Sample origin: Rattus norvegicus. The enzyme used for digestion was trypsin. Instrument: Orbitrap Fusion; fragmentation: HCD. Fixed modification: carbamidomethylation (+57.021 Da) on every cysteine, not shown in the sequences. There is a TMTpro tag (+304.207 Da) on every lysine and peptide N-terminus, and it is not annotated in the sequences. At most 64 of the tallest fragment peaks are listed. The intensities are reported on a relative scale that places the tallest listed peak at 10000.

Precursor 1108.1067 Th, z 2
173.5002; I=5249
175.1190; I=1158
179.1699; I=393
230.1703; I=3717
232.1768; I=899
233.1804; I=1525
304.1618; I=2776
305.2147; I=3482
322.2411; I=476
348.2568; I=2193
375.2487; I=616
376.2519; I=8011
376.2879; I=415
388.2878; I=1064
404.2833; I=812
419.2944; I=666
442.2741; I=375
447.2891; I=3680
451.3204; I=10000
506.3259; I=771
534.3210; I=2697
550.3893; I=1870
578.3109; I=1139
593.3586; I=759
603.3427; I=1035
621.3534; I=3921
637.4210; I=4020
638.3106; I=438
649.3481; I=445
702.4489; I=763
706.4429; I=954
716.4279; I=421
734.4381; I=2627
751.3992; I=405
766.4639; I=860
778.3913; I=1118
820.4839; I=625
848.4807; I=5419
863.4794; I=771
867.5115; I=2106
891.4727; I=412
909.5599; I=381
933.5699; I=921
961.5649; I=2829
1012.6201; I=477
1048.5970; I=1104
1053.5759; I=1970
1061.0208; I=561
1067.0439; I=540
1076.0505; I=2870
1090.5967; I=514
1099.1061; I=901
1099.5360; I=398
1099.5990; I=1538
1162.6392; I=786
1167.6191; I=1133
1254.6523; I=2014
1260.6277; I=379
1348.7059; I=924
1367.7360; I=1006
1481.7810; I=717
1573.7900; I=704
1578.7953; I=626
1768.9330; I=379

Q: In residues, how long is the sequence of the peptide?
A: Residue count: 16.

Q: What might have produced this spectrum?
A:
* AASSLNLSNGETESVK	0.99

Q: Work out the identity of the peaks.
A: 451.3204: y(1); 550.3893: y(2); 637.4210: y(3); 766.4639: y(4); 867.5115: y(5); 1053.5759: y(7); 1167.6191: y(8); 1254.6523: y(9); 1367.7360: y(10); 1481.7810: y(11); 1768.9330: y(14); 376.2519: b(1); 447.2891: b(2); 534.3210: b(3); 621.3534: b(4); 734.4381: b(5); 848.4807: b(6); 961.5649: b(7); 1048.5970: b(8); 1162.6392: b(9); 1348.7059: b(11); 1578.7953: b(13); 603.3427: b(4)-H2O; 716.4279: b(5)-H2O; 348.2568: a(1); 419.2944: a(2); 506.3259: a(3); 593.3586: a(4); 706.4429: a(5); 820.4839: a(6); 933.5699: a(7); 1099.1061: precursor-H2O 2+; 1099.5990: precursor-NH3 2+; 305.2147: whole tag

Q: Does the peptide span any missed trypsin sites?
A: Zero.

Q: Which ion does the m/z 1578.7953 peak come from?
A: That's b(13) at m/z 1578.7953, in other words the first 13 residues (AASSLNLSNGETE), charge 1+.

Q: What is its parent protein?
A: non-specific serine/threonine protein kinase (Map4k4, A0A0G2K7W4), residues 877 to 892.

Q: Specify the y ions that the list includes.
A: y1, y2, y3, y4, y5, y7, y8, y9, y10, y11 and y14.